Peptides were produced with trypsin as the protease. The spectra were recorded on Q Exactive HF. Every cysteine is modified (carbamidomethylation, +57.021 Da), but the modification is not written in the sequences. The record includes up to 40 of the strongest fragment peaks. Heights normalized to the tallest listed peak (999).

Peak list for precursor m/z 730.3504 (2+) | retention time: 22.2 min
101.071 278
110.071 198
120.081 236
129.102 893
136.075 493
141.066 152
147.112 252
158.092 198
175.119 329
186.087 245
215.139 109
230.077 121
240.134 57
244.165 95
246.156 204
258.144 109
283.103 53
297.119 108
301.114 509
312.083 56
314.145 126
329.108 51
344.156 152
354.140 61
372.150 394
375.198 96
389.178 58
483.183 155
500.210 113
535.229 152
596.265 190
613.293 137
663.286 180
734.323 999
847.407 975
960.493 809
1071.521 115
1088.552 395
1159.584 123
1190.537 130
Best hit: ADNAQLIAQCEAR
Match confidence: 0.99
Also possible: none
Formula: C58H98N20O22S
Monoisotopic mass: 1458.6885 Da
Precursor error: -1.6 ppm
Intensity explained: 70%
Bond coverage: 10 of 12
Measured neutral mass: 1458.686 Da
Order not shown by the fragments: A1-N3
Fragment ions: y6 (734.32), y7 (847.41), y8 (960.49), b3 (301.11), y9 (1088.55), b4 (372.15), y1 (175.12), immonium Q (101.07), NA internal (186.09), y2 (246.16), y1-NH3 (158.09), b6-NH3 (596.27), y5 (663.29), b5-NH3 (483.18), a4 (344.16), y4 (535.23), b6 (613.29), NAQ internal (314.15), y10 (1159.58), DN internal (230.08), y9-NH3 (1071.52), b5 (500.21), y3 (375.20), b4-H2O (354.14), b3-H2O (283.10)